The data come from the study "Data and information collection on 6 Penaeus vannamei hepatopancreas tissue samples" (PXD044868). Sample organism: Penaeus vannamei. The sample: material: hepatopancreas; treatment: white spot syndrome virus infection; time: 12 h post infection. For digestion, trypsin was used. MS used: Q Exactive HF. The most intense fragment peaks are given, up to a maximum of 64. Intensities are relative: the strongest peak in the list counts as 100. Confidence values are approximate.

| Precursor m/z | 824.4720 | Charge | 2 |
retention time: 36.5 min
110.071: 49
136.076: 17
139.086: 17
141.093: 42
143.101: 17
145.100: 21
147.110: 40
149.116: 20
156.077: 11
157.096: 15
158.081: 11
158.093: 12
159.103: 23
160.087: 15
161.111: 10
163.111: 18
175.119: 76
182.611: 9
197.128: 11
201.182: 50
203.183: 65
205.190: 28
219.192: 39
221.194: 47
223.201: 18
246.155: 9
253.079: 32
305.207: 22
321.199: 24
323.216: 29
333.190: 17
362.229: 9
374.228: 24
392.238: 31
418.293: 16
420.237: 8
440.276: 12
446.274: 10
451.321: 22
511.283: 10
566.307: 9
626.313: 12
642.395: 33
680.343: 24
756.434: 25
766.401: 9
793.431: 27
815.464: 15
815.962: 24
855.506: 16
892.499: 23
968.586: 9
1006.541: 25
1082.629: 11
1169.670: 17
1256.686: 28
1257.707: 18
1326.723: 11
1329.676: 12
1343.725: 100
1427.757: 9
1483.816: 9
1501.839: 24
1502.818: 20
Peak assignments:
175.119 → y(1)
246.155 → y(2)
333.190 → y(3)
446.274 → y(4)
642.395 → y(6)
756.434 → y(7)
855.506 → y(8)
968.586 → y(9)
1082.629 → y(10)
1169.670 → y(11)
1256.686 → y(12)
392.238 → b(1)
566.307 → b(3)
680.343 → b(4)
793.431 → b(5)
892.499 → b(6)
1006.541 → b(7)
158.093 → y(1)-NH3
815.464 → prec-H2O^2+
815.962 → prec-NH3^2+
Top candidate: (+304.21)-SSSNLVNPVLSAR [50%] or (+304.21)-SSSNIVNPVLSAR [50%]
Observed mass: 1646.929 Da